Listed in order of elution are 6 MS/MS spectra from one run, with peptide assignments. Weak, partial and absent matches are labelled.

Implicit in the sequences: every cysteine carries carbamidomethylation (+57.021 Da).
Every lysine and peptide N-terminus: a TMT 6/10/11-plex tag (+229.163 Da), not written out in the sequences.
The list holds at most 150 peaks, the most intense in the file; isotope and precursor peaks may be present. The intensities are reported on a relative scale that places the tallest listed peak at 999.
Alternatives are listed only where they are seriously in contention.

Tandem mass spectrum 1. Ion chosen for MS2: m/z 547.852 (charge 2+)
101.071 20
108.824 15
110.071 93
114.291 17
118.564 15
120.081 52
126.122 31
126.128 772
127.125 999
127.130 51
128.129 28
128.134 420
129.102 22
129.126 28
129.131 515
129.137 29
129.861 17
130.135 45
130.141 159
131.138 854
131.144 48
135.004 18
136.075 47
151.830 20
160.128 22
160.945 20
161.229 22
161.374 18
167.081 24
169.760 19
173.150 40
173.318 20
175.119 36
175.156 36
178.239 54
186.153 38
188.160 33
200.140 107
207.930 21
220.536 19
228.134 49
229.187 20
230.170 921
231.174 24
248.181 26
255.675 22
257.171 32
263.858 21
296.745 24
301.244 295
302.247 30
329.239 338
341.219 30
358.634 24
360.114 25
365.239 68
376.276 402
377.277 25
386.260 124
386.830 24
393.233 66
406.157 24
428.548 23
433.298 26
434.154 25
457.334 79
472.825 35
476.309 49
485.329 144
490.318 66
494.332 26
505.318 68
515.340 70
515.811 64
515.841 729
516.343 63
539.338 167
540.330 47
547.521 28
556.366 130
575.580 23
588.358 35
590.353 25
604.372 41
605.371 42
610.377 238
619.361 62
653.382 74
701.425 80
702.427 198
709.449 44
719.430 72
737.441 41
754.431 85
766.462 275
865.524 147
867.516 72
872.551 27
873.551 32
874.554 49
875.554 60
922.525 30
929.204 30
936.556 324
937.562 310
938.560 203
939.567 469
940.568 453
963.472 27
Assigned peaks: -
Likeliest peptide: no confident match

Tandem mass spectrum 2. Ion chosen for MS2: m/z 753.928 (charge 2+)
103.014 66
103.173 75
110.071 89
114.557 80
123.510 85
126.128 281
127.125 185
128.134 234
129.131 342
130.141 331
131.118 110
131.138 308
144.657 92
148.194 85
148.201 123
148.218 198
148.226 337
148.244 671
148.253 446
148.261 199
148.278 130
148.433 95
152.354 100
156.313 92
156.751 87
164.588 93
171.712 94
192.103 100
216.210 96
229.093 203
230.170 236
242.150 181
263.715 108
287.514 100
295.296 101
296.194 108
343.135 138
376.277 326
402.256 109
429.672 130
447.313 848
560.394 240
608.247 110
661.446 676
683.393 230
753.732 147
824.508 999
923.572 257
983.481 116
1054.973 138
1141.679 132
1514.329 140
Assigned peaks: -
Likeliest peptide: not identified

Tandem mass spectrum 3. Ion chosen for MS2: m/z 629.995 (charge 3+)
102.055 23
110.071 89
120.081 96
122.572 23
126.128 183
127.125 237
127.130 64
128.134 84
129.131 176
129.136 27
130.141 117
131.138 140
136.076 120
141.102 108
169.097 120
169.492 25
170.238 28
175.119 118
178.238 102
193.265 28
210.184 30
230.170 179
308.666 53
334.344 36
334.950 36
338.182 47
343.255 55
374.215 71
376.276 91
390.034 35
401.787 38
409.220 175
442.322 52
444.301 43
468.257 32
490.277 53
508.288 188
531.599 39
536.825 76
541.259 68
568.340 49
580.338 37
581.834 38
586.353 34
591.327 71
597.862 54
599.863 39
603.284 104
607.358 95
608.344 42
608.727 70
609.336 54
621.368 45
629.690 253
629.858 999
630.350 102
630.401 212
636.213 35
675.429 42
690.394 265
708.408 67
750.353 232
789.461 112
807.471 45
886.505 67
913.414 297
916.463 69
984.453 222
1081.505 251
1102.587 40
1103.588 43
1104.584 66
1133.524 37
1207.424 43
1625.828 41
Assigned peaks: -
Likeliest peptide: no reliable match

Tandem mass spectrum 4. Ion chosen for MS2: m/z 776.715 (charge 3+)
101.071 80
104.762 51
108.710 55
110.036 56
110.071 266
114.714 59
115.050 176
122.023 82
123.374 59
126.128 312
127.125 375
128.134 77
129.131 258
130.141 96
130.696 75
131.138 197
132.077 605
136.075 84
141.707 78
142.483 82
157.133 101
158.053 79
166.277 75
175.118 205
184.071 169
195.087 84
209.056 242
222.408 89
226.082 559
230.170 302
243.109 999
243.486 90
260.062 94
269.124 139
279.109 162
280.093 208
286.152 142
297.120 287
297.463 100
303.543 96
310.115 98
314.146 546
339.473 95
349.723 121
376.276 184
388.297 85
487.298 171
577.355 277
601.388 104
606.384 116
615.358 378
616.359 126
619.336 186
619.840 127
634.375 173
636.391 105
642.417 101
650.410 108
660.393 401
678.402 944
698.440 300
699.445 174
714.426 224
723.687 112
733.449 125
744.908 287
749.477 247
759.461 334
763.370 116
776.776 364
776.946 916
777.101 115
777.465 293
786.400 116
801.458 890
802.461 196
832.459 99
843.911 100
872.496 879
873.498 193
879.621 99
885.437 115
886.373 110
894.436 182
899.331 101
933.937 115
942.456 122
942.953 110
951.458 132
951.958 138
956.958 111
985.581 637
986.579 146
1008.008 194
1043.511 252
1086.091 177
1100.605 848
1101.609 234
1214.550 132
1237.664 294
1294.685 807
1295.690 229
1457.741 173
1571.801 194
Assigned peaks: -
Likeliest peptide: not identified

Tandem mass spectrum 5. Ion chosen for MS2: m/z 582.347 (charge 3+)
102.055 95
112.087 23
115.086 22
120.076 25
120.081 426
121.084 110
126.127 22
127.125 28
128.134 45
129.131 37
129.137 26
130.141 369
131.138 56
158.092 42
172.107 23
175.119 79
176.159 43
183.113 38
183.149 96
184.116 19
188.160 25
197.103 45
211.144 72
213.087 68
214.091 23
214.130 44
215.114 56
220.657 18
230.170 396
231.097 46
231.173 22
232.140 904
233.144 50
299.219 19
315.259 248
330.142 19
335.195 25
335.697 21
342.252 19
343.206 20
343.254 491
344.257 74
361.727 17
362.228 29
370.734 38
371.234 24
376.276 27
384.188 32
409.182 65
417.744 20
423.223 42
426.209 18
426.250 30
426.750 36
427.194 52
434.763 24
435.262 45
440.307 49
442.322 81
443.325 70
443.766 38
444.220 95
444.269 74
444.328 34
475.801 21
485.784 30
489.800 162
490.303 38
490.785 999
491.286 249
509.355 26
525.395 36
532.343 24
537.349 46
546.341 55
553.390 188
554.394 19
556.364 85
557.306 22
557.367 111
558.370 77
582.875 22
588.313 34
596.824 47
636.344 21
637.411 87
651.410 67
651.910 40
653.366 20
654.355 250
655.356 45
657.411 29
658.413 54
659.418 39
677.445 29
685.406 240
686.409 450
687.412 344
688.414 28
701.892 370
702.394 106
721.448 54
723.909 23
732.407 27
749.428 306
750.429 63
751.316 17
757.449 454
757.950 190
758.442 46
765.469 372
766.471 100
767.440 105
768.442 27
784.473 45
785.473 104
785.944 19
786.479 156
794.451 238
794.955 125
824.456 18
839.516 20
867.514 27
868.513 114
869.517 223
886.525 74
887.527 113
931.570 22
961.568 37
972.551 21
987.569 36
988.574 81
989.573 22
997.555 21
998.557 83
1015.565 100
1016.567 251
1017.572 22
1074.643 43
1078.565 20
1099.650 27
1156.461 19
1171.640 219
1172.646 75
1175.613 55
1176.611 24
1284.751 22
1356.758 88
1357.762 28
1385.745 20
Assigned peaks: -
Likeliest peptide: none found

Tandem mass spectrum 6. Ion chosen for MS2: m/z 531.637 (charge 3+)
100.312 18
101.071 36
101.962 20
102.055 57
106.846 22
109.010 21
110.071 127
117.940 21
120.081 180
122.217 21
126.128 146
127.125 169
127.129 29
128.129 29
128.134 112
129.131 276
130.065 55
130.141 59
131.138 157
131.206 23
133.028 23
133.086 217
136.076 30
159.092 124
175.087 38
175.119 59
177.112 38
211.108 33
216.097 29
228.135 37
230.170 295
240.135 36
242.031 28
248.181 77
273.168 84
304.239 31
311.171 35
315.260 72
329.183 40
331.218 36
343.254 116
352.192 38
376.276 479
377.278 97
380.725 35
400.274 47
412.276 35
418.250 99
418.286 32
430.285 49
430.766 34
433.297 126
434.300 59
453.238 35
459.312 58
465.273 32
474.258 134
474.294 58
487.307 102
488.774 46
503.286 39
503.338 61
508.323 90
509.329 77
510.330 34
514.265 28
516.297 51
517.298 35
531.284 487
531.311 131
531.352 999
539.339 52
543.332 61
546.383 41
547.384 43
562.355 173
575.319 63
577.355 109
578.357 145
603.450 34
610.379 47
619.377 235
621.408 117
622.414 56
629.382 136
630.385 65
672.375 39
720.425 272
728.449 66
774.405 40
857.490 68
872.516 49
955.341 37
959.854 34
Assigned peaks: -
Likeliest peptide: unknown

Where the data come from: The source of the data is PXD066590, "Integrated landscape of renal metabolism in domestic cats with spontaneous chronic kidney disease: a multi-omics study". The sample was obtained from Felis catus. Sample details: material: kidney medulla. enzyme=trypsin. The measurements were made on Orbitrap Fusion Lumos.